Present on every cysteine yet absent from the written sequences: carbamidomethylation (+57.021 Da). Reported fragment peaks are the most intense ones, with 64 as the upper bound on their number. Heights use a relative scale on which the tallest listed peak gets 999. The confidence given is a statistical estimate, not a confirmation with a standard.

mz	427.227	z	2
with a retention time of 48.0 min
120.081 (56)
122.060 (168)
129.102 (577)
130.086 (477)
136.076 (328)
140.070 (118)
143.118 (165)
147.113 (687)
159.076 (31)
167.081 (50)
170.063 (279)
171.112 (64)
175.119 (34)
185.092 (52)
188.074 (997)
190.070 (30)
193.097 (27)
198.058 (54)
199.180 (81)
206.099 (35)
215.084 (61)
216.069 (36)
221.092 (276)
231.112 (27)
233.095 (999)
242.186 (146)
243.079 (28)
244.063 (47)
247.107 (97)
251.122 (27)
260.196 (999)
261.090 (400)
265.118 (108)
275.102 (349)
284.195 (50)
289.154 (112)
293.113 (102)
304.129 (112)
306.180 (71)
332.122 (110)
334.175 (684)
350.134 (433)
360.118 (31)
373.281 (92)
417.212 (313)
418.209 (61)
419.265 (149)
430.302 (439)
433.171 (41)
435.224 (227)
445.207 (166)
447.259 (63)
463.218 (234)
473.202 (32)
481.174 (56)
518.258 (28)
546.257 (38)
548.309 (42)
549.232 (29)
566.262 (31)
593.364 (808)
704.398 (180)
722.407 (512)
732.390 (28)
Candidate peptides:
1. MEYGIIK (prob. 99%)
Matched intensity: 71% | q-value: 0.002 | Precursor neutral mass: 852.439 Da | Cleavage: one end was not made by the enzyme
Ion assignments: a2 (233.095) | y2 (260.196) | y5 (593.364) | y1 (147.113) | int. YGI (334.175) | y1-H2O (129.102) | y6 (722.407) | y1-NH3 (130.086) | y4 (430.302) | int. EYG (350.134) | b2 (261.090) | int. EY-H2O (275.102) | immonium Y (136.076) | int. YG (221.092) | int. EYGI (463.218) | y6-H2O (704.398) | int. GI-CO (143.118) | y2-H2O (242.186) | int. EYG-H2O (332.122) | int. EY-CO (265.118) | int. EY (293.113) | y3 (373.281) | int. GI (171.112) | int. YGII (447.259) | b4 (481.174) | int. GII (284.195) | b2-H2O (243.079) | int. YG-CO (193.097)

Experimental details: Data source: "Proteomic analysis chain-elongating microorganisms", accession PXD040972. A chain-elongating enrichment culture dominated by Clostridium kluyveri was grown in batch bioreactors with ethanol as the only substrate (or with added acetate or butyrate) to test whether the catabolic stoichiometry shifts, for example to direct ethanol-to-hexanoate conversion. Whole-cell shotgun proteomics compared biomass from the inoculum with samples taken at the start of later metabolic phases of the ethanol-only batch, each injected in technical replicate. Sample details: organism: Clostridium kluyveri-dominated enrichment culture; material: cell pellet; medium: mineral medium. Digestion: trypsin. Acquisition: HCD on Q Exactive.